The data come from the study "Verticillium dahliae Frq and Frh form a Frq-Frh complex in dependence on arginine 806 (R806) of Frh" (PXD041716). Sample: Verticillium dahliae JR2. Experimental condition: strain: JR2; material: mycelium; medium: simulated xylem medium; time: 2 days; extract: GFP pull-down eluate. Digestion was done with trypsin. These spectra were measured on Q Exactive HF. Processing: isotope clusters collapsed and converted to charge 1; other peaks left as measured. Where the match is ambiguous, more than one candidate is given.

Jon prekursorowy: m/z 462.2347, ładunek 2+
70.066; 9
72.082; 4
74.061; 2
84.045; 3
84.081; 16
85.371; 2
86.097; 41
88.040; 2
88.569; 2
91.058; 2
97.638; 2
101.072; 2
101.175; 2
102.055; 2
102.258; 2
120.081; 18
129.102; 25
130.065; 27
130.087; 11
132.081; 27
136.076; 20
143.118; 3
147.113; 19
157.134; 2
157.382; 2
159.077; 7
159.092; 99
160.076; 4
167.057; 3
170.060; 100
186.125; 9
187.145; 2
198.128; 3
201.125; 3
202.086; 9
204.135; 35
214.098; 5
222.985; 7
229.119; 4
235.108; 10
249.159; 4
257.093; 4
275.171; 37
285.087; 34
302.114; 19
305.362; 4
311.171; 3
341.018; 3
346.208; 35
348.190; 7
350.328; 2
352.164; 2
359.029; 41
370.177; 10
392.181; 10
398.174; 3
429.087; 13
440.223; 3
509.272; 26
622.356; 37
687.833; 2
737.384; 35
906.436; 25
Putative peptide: WDLYAAGK [firm, 99%]
Elemental formula: C44H62N10O12; Calculated monoisotopic mass: 922.4549 Da; Precursor error: -0.0 ppm; Intensity explained: 55%; Bond coverage: 7 of 7; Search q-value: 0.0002; Organism: Verticillium dahliae; Measured neutral mass: 922.455 Da; Peptide ends: one end was not made by the enzyme
Matched peaks: {"Imm-K-NH3": 84.08, "Imm-L/I": 86.10, "Imm-D": 88.04, "y1-H2O": 129.10, "y1-NH3": 130.09, "Imm-Y": 136.08, "y1": 147.11, "Imm-W": 159.09, "y2-H2O": 186.13, "DL-CO internal": 201.13, "y2": 204.14, "DL internal": 229.12, "YA internal": 235.11, "y3": 275.17, "b2": 302.11, "y4": 346.21, "LYA internal": 348.19, "DLY internal": 392.18, "y5": 509.27, "y6": 622.36, "y7": 737.38}